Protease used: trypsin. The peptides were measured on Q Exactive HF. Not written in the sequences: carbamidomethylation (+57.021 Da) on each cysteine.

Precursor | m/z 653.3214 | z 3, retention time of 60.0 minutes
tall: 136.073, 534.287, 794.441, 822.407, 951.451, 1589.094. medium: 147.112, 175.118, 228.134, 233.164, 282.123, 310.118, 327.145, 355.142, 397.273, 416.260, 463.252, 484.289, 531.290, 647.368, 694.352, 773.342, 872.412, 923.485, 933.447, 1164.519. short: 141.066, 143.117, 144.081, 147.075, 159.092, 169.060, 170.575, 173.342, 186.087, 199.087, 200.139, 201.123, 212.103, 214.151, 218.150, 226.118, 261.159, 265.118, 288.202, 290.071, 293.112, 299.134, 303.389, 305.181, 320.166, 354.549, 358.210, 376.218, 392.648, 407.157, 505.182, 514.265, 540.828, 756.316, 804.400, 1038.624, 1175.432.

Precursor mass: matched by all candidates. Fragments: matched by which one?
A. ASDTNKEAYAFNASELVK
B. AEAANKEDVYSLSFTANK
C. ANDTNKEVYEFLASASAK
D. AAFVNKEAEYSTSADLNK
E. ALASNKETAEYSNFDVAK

C (ANDTNKEVYEFLASASAK).

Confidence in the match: 99%
Ion assignments: 147.112 (y1); 218.150 (y2); 305.181 (y3); 376.218 (y4); 463.252 (y5); 534.287 (y6); 647.368 (y7); 794.441 (y8); 923.485 (y9); 186.087 (b2); 773.342 (b7); 872.412 (b8); 1164.519 (b10); 200.139 (y2-H2O); 201.123 (y2-NH3); 358.210 (y4-H2O); 169.060 (b2-NH3); 756.316 (b7-NH3); 136.073 (immonium Y)